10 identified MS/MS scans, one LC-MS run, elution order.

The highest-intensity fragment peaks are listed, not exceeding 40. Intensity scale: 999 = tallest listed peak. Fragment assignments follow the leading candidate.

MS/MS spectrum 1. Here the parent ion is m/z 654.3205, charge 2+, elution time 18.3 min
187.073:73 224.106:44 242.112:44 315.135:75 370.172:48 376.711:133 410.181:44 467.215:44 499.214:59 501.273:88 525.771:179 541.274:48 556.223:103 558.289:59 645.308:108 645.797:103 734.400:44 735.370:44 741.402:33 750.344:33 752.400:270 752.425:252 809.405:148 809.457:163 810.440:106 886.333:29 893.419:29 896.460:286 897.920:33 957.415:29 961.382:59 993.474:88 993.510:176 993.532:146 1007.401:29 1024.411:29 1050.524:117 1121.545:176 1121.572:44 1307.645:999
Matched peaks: y5 at 501.273, y6 +G at 558.289, y8 +PP at 752.400, y8²⁺ at 376.711, y10 +SG at 896.460, y11 +P at 993.510, y12 +G at 1050.524, y12²⁺ at 525.771, y13 +A at 1121.572, b2 +GE at 187.073, b4 +AG at 315.135, b6 +PS at 499.214, b9 +GPP at 750.344, y6-NH3 at 541.274, y8-H2O at 734.400, y8-NH3 at 735.370, parent-H2O²⁺ at 645.308, parent-NH3²⁺ at 645.797, int. GPS-H2O at 224.106, int. GPS at 242.112
Putative peptide: GEAGPSGPPGPTGAR
Assignment confidence: almost certain, 99%
Theoretical neutral mass: 1306.6266 Da
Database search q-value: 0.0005

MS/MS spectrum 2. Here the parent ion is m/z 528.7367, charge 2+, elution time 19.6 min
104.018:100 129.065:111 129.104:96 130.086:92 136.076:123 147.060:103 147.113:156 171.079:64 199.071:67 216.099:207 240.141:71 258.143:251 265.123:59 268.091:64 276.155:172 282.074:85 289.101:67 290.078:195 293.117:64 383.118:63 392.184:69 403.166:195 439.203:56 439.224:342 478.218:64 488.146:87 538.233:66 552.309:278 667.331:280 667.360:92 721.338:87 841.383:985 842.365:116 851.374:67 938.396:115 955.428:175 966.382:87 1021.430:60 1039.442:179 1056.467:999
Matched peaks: y1 +K at 147.113, y2 +E at 276.155, y3 +Y at 439.224, y4 +L at 552.309, y5 +D at 667.331, y6 +C[+71.0371] at 841.383, y7 +N at 955.428, y7²⁺ at 478.218, b2 +TN at 216.099, y1-H2O at 129.104, y1-NH3 at 130.086, y2-H2O at 258.143, y7-NH3 at 938.396, b2-NH3 at 199.071, b4-NH3 at 488.146, int. NC[+71.0371] at 289.101, int. YE at 293.117, int. DLY at 392.184, int. C[+71.0371]DL at 403.166, imm Y at 136.076
Putative peptide: TNC[+71.0371]DLYEK
Assignment confidence: highly likely, 90%

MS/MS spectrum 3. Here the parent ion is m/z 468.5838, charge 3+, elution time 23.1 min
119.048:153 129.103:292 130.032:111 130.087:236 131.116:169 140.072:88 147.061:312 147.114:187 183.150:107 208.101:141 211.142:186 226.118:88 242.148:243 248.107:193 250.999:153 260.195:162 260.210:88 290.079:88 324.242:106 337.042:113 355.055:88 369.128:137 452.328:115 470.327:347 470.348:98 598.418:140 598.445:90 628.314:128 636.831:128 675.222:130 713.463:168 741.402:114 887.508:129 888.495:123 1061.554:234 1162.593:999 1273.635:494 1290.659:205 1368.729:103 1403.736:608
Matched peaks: y1 +K at 147.114, y2 +L at 260.195, y4 +PL at 470.327, y5 +K at 598.418, y6 +D at 713.463, y7 +C[+71.0371] at 887.508, y8 +C[+71.0371] at 1061.554, y9 +T at 1162.593, y10 +Q at 1290.659, b2 +LQ at 242.148, y1-H2O at 129.103, y1-NH3 at 130.087, y10-NH3 at 1273.635, y10-H2O²⁺ at 636.831, parent at 1403.736, int. PL-CO at 183.150, int. PL at 211.142, int. C[+71.0371]D at 290.079
Putative peptide: LQTC[+71.0371]C[+71.0371]DKPLLK
Assignment confidence: highly likely, 90%

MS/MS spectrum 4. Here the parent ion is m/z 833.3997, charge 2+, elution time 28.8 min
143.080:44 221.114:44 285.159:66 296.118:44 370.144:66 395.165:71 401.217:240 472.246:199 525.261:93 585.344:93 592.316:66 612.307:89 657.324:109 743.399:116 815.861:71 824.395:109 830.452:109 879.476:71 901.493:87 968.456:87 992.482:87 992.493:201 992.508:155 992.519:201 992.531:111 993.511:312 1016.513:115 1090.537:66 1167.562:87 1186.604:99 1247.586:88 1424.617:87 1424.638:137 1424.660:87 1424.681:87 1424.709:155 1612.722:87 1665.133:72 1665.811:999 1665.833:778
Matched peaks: y3 +PER at 401.217, y4 +A at 472.246, y5 +L at 585.344, y7 +GT at 743.399, y8 +S at 830.452, y9 +A at 901.493, y10 +D at 1016.513, y13 +C[+71.0371]SF at 1424.638, b12-H2O at 1247.586, parent-H2O²⁺ at 824.395, parent at 1665.811
Putative peptide: IQC[+71.0371]SFDASGTLAPER
Assignment confidence: highly likely, 90%

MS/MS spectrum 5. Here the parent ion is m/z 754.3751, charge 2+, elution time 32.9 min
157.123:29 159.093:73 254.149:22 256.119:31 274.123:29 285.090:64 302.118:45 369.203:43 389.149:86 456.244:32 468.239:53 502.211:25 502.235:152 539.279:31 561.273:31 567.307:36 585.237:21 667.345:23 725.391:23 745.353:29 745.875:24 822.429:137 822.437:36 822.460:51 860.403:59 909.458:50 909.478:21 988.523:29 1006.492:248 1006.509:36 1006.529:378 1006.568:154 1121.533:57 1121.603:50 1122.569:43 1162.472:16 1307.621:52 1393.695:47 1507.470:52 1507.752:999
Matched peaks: y4 at 468.239, y5 +V at 567.307, y7 +SA at 725.391, y8 +P at 822.437, y9 +S at 909.458, y10 +P at 1006.529, y11 +D at 1121.533, y11²⁺ at 561.273, y12 +W at 1307.621, b4 at 502.235, y10-H2O at 988.523, parent-H2O²⁺ at 745.353, parent-NH3²⁺ at 745.875, int. PSAVT at 456.244, int. PSPSAV at 539.279, imm W at 159.093
Putative peptide: LSWDPSPSAVTGYK
Assignment confidence: almost certain, 99%
Theoretical neutral mass: 1506.7355 Da
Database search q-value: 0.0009

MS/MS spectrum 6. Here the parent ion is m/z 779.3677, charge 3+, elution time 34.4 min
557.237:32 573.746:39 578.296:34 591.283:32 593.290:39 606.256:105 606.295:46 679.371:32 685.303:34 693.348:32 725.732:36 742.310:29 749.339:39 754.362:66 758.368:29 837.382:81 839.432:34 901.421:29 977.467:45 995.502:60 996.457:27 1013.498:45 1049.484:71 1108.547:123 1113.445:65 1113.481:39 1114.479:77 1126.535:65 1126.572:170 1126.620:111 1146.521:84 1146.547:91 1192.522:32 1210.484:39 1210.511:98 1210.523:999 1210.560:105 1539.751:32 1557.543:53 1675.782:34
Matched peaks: y4 at 591.283, y5 +Y at 754.362, y8 +PDM[+15.9949] at 1113.481, y8²⁺ at 557.237, y9 +P at 1210.523, y12²⁺ +SSL at 749.339, b8 at 839.432, b10 +SS at 1013.498, b11 +L at 1126.572, y9-CH4SO at 1146.521, y9-H2O at 1192.522, b6-NH3 at 593.290, b7-H2O at 693.348, b10-NH3 at 996.457, b11-H2O at 1108.547
Putative peptide: LDGNPLTQSSLPPDM[+15.9949]YEC[+71.0371]LR
Assignment confidence: highly likely, 90%

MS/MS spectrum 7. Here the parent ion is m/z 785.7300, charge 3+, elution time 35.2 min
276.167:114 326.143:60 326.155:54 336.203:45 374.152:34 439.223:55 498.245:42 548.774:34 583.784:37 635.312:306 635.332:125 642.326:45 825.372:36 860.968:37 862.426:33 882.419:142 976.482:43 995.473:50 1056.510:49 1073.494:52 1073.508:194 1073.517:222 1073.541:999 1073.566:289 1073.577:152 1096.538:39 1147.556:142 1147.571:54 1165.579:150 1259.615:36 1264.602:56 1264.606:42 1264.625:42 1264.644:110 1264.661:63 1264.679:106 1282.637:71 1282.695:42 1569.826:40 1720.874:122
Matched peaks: y2 +TR at 276.167, y5 +PFD at 635.312, y7 +NI at 862.426, y8 +N at 976.482, y9 +P at 1073.541, y11 +SV at 1259.615, b3 +VVH at 336.203, b8 at 882.419, b9²⁺ +L at 498.245, b10 +T at 1096.538, b10²⁺ at 548.774, b12 +SV at 1282.637, b16 at 1720.874, y9-NH3 at 1056.510, b11-H2O at 1165.579, b12-H2O at 1264.644, int. PNN at 326.143
Putative peptide: VVHC[+71.0371]SDLGLTSVPNNIPFDTR
Assignment confidence: highly likely, 90%

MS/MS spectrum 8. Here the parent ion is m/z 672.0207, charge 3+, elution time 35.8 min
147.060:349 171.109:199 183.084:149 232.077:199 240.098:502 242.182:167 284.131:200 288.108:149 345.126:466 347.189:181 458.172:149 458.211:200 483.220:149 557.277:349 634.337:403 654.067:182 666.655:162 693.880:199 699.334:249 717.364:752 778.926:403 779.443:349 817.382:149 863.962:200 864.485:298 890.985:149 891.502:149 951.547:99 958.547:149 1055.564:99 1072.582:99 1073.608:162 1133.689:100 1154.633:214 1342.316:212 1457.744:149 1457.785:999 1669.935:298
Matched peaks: y6 at 717.364, y8 +LK at 958.547, y9 +N at 1072.582, y12²⁺ +SNL at 693.880, y13 +A at 1457.785, y14²⁺ +V at 778.926, y15 +L at 1669.935, y17³⁺ +C[+71.0371]G at 634.337, b2 +[+42.0106]-AC[+71.0371] at 288.108, b3 +G at 345.126, b4 +L at 458.211, b5 +V at 557.277, y9-NH3 at 1055.564, int. C[+71.0371]G at 232.077, int. PGEC[+71.0371] at 458.172
Putative peptide: [+42.0106]-AC[+71.0371]GLVASNLNLKPGEC[+71.0371]LK
Assignment confidence: highly likely, 90%

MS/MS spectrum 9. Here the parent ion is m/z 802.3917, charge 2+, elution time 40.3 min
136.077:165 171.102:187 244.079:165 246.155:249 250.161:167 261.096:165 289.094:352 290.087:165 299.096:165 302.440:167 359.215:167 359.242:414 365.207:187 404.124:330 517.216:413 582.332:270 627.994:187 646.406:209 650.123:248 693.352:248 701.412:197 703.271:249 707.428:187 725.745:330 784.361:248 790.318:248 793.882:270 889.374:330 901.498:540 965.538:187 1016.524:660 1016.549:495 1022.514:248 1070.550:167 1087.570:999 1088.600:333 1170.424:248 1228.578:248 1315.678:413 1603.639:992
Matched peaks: y2 +AR at 246.155, y3 +L at 359.242, y8 at 901.498, y9 +D at 1016.549, y10 +A at 1087.570, y12 +DL at 1315.678, b2 +NC[+71.0371] at 289.094, b3 +D at 404.124, b4 +L at 517.216, b6 +AD at 703.271, b7 +S at 790.318, b8 +V at 889.374, y10-NH3 at 1070.550, parent-NH3²⁺ at 793.882
Putative peptide: NC[+71.0371]DLADSVQDLLAR
Assignment confidence: highly likely, 90%

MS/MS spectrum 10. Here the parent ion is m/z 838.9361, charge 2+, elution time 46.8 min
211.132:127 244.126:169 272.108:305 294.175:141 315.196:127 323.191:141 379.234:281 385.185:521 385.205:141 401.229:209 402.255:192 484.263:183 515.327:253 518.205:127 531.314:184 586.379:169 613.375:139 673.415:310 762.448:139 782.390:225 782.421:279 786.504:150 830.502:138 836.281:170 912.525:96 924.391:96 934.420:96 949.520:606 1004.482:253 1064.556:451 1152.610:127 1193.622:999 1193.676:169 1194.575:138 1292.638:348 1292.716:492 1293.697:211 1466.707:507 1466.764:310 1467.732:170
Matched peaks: y4 at 515.327, y5 +A at 586.379, y9 at 1064.556, y10 +E at 1193.622, y12 +C[+71.0371]V at 1466.707, y13²⁺ +P at 782.390, b3 +LPC[+71.0371] at 385.185, b4 +V at 484.263, b8 at 1004.482
Putative peptide: LPC[+71.0371]VEDYLSAILNR
Assignment confidence: highly likely, 90%

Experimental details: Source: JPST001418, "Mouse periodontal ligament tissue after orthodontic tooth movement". The sample was obtained from Mus musculus. The study profiles the extracellular matrix proteome of mouse molar periodontal ligament and how it changes under mechanical loading. Orthodontic tooth movement was induced with a coil spring for 14 days, the contralateral molar served as control, and the mesial (compression) and distal (tension) sides of the ligament were laser-microdissected and analysed separately. Recorded for this sample: strain: C57BL/6J; material: periodontal ligament, mesial side (compression); treatment: none (contralateral control molar); time: 14 days. The sample was digested using trypsin. Mass spectrometer: TripleTOF 5600.